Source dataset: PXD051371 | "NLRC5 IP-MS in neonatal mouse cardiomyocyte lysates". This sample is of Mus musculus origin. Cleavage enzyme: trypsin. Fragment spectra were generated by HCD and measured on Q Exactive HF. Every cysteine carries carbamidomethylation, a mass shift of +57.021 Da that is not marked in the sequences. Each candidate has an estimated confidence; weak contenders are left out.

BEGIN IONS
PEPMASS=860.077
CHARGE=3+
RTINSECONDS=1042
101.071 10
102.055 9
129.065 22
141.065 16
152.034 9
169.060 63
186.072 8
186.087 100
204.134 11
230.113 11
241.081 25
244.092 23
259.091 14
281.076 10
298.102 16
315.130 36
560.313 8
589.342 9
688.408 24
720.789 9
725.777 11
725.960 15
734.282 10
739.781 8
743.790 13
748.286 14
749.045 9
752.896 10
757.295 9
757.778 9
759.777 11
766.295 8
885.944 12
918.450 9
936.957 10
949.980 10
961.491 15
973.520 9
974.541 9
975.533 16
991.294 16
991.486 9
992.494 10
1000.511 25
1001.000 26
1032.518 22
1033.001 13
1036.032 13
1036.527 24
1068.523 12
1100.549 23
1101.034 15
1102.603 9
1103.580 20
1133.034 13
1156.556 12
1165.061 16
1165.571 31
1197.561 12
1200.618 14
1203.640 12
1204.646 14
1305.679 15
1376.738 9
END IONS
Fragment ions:
y5 589.342
y6 +V 688.408
y11 1103.580
y19^2 1032.518
b2 +GQ 186.087
b3 +E 315.130
y19-CH4SO^2 1000.511
b2-NH3 169.060
b3-NH3 298.102
internal-ATG 230.113
imm. Q 101.071
imm. E 102.055
What it could be:
  GQEEATQTTM(+15.99)REPAATGDVQGTRK [90%]
Chemical formula: C102H172N34O42S
Monoisotopic mass: 2577.2089 Da
Bonds covered: 6 of 23
From protein: Xin actin-binding repeat-containing protein 1 (Xirp1, O70373)
Neutral mass: 2577.209 Da
Residues the ladder does not order: G1-Q2, E4-A5, T6-P13, A14-D18, Q20-K24